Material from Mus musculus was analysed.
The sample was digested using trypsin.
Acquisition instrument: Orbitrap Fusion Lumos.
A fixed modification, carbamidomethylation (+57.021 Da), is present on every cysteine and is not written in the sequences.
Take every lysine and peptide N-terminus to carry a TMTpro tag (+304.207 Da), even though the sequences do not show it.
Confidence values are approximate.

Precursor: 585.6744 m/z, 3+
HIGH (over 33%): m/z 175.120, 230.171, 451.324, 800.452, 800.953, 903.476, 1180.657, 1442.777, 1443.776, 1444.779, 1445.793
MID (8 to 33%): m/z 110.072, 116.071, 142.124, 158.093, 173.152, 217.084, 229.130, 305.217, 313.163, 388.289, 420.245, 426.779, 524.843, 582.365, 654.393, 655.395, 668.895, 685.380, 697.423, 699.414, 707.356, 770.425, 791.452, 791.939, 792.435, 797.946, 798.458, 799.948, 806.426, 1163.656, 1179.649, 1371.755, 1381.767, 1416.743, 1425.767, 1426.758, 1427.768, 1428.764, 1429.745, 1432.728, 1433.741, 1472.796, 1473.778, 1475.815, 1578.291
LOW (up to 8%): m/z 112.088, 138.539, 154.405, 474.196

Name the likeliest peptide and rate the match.
DKPVSCTLAR (near certain)

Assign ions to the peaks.
imm. R-NH3 (112.088), y(1)-NH3 (158.093), y(1) (175.120), y(2)-NH3 (229.130), tag ion (305.217), b(1) (420.245), b(2)^2 (426.779), b(4)^2 (524.843), y(6) (707.356), y(7) (806.426), y(8) (903.476)

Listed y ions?
y1, y6, y7 and y8.

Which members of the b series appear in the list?
b1, b2 and b4.

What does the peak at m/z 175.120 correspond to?
The peak at m/z 175.120 is y(1): the last residue (R), charge 1+.

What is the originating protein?
Girdin (Ccdc88a, Q5SNZ0), residues 1726 to 1735 (shared; other genes: 1).